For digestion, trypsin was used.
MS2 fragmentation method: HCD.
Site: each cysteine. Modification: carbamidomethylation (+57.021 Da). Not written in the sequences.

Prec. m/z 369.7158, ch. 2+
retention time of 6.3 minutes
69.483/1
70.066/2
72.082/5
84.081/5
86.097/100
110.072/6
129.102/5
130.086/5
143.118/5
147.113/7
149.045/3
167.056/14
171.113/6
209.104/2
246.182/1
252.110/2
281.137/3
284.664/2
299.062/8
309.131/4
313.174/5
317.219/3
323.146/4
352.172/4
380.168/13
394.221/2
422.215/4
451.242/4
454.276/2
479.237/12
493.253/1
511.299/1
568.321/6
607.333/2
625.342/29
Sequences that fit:
- LGGGHAVK, near certain
Mods: none
Chemical formula: C32H55N11O9
Monoisotopic mass: 737.4184 Da
Mass error: -1.9 ppm
Share of listed intensity explained: 77%
Bonds covered: 7 of 7
Precursor neutral mass: 737.417 Da
Stretches of unproven order: none
Marked peaks: 147.113 y1; 246.182 y2; 317.219 y3; 454.276 y4; 511.299 y5; 568.321 y6; 284.664 y6++; 625.342 y7; 313.174 y7++; 171.113 b2; 422.215 b5; 493.253 b6; 129.102 y1-H2O; 130.086 y1-NH3; 143.118 a2; 394.221 a5; 209.104 HA internal; 252.110 GGH internal; 309.131 GGGH internal; 323.146 GGHA internal; 72.082 immonium V; 84.081 immonium K-NH3; 86.097 immonium L/I; 110.072 immonium H